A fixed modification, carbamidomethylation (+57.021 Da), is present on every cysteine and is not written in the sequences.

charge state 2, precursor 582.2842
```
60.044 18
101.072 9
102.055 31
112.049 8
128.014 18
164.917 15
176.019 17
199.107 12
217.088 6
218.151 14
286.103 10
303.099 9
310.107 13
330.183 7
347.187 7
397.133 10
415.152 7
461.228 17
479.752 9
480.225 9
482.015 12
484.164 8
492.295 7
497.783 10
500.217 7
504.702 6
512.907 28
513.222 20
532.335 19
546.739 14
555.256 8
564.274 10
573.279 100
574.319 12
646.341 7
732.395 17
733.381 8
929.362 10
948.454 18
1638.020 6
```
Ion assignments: {"y2 +AK": 218.151, "y3 +E": 347.187, "y4 +N": 461.228, "y5 +L": 574.319, "y7 +SA": 732.395, "y9 +SE": 948.454, "b3-NH3": 286.103, "b4-NH3": 415.152, "a1": 101.072, "parent-H2O²⁺": 573.279, "immonium S": 60.044, "immonium E": 102.055}
Ranking:
1) QSSESALNEAK 99%
Mods: none
Molecular formula: C46H78N14O21
Calculated monoisotopic mass: 1162.5466 Da
Mass error: +6.2 ppm
Backbone bonds with an ion: 6 of 10
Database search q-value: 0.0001
Species: Haloferax mediterranei
Observed mass: 1162.554 Da
Order taken from the database: Q1-S2, S3-E4, S5-A6, A10-K11

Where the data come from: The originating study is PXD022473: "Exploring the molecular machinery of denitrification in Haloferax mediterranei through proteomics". Source organism: Haloferax mediterranei ATCC 33500. Proteins were cut into peptides with trypsin. The technique used to fragment the peptides was CID.